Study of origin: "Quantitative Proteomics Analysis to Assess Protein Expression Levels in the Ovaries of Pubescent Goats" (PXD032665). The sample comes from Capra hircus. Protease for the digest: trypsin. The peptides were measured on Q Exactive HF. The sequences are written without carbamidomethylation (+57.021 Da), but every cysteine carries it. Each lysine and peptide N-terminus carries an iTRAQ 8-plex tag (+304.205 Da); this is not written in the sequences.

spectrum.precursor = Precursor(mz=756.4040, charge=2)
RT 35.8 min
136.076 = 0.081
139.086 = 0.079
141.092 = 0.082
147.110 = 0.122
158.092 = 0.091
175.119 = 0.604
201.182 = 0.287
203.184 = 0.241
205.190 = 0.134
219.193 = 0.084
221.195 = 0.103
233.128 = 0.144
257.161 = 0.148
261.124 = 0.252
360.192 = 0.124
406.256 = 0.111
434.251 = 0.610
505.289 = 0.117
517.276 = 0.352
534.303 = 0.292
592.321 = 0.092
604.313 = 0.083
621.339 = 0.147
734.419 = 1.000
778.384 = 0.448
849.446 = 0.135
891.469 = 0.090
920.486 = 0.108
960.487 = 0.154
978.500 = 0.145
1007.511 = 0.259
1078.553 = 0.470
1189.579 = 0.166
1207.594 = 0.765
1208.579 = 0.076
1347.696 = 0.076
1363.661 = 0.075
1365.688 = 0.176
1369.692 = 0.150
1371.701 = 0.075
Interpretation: EASADLSPYVR
Match confidence: confident
Molecular formula: C59[13C]7H106N17[15N]O22; Explained intensity: 69%; Bond coverage: 8 of 10; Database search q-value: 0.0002; Species: Capra hircus; Neutral mass: 1510.793 Da; Order not fixed by the main ion series: P8-V10
Peak identities:
734.42 y6
434.25 b1
175.12 y1
1078.55 y10
778.38 b5
517.28 y4-NH3
534.30 y4
1007.51 y9
261.12 internal PY
960.49 b7-H2O
257.16 y2-NH3
621.34 y5
978.50 b7
233.13 internal PY-CO
849.45 y7
360.19 internal PYV
505.29 b2
406.26 a1
920.49 y8
592.32 b3
158.09 y1-NH3
891.47 b6
604.31 y5-NH3
136.08 immonium Y